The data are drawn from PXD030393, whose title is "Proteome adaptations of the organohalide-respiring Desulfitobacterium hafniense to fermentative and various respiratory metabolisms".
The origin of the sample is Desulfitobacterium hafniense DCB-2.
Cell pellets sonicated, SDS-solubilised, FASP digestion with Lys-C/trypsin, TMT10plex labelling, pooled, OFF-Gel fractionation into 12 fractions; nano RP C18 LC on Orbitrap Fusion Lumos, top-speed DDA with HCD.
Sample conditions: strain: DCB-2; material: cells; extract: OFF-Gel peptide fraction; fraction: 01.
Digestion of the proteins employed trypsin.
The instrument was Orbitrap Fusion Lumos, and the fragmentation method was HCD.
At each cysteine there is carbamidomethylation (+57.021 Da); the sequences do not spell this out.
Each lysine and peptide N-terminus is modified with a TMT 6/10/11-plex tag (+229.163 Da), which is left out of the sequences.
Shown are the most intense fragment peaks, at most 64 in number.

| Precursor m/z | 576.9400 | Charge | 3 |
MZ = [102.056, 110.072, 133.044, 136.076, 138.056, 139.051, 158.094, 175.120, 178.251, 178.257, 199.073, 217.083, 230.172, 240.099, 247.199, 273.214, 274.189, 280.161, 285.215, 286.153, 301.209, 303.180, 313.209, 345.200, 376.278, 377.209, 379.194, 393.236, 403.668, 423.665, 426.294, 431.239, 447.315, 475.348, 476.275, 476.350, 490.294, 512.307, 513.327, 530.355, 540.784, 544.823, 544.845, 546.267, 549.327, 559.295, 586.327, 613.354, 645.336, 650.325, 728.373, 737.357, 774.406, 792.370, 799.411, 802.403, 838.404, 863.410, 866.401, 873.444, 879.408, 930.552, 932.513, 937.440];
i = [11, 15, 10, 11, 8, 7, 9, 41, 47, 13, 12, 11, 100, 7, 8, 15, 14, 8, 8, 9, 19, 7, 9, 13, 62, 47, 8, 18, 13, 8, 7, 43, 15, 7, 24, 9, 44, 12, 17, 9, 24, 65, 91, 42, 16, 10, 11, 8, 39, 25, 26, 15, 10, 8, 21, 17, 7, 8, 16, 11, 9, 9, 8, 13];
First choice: M[Oxidation]LCSEAM[Oxidation]VDQQR (almost certain)
Calculated mass: 1727.7844 Da
Cleavages seen: 11 of 11
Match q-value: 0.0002
Protein's organism: Desulfitobacterium hafniense
Measured neutral mass: 1727.798 Da
Order not fixed by the main ion series: none
Assigned peaks:
102.056 → imm E
133.044 → imm C(cam)
158.094 → y1-NH3
175.120 → y1
230.172 → tag ion
286.153 → y2-NH3
303.180 → y2
377.209 → b1
426.294 → b2-CH4SO
431.239 → y3
490.294 → b2
546.267 → y4
586.327 → b3-CH4SO
645.336 → y5
650.325 → b3
728.373 → y6-CH4SO
737.357 → b4
792.370 → y6
799.411 → y7-CH4SO
802.403 → b5-CH4SO
838.404 → a5
863.410 → y7
866.401 → b5
873.444 → b6-CH4SO
937.440 → b6